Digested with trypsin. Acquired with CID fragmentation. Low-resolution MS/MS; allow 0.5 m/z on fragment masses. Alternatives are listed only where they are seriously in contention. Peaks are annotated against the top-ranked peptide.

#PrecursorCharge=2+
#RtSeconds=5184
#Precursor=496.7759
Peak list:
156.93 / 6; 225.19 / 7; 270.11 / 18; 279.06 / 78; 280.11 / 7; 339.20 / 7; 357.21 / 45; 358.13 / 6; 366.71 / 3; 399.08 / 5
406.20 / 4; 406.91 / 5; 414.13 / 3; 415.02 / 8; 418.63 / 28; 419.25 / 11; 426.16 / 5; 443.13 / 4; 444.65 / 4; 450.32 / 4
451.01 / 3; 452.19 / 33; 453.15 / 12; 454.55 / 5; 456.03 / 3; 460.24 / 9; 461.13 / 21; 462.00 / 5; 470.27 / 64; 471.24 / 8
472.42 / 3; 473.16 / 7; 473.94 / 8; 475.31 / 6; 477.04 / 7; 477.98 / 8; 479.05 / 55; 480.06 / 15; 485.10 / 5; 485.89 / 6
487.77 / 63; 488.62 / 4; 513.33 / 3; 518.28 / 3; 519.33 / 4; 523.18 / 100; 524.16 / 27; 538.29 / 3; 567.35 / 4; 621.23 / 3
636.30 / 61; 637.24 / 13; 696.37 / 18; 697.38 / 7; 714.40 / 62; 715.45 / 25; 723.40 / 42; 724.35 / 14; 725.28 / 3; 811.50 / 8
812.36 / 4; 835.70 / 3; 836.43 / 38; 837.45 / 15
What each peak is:
y2 +PY: 279.06
y3 +F: 426.16
y4 +P: 523.18
y5 +L: 636.30
y6 +S: 723.40
y7 +L: 836.43
b3 +GVL: 270.11
b4 +S: 357.21
b5 +L: 470.27
b6 +P: 567.35
b7 +F: 714.40
b8 +P: 811.50
b4-H2O: 339.20
b7-H2O: 696.37
p-H2O(2+): 487.77
b4 13C: 358.13
b5 13C: 471.24
y4 13C: 524.16
y5 13C: 637.24
b7-H2O 13C: 697.38
b7 13C: 715.45
y6 13C: 724.35
b8 13C: 812.36
y7 13C: 837.45
Best hit: GVLSLPFPY, near certain
PTMs: none
Elemental formula: C50H73N9O12
Theoretical neutral mass: 991.5379 Da
Precursor mass error: -0.6 ppm
Matched intensity: 68%